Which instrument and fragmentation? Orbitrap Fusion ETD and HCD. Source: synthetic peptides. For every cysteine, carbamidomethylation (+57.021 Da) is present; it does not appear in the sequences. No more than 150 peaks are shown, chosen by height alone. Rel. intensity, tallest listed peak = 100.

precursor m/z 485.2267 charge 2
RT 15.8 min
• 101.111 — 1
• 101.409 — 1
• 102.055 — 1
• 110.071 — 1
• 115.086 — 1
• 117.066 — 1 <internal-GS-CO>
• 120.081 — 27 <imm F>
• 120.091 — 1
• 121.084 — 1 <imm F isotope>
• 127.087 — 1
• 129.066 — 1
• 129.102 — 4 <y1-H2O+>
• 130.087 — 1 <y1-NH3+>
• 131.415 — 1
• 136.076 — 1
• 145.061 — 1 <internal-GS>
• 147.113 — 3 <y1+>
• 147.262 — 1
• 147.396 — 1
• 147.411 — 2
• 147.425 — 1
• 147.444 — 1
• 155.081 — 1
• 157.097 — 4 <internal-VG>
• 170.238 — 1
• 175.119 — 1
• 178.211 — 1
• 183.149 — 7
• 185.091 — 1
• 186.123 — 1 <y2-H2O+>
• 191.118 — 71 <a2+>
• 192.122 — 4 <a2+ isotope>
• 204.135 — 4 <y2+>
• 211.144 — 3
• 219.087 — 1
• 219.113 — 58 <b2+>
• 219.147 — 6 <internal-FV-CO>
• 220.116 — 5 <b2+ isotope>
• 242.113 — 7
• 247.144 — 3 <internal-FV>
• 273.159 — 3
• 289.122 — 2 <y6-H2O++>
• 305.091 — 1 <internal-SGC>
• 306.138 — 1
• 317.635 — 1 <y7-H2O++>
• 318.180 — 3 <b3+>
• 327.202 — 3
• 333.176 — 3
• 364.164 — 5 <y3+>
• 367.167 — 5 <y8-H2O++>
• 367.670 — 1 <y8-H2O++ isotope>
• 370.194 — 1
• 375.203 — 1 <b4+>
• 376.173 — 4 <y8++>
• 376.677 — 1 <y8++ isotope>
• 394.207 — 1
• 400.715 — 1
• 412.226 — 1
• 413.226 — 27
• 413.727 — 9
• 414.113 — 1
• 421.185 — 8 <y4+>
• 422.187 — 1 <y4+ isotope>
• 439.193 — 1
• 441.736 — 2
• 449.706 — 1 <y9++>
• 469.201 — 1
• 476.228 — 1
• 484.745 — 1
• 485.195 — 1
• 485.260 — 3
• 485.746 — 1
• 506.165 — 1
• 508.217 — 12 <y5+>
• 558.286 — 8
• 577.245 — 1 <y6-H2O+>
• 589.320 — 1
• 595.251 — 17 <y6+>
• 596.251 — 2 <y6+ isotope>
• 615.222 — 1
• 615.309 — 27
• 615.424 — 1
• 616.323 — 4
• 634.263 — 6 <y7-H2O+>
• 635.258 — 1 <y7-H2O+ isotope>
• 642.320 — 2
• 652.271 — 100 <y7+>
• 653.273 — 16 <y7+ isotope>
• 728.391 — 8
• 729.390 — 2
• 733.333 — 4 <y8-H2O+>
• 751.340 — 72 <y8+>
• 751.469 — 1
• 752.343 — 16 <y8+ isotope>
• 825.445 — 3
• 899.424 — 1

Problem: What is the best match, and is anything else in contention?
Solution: {"AFVGSSGCGK": "very strong, 99%"}

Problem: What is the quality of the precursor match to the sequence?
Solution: The theoretical m/z is 485.2266, which gives an error of +0.3 ppm.

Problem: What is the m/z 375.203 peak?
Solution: The ion b4+ gives the peak at m/z 375.203; it corresponds to the first 4 residues (AFVG), charge 1+.

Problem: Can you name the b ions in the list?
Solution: b2, b3 and b4.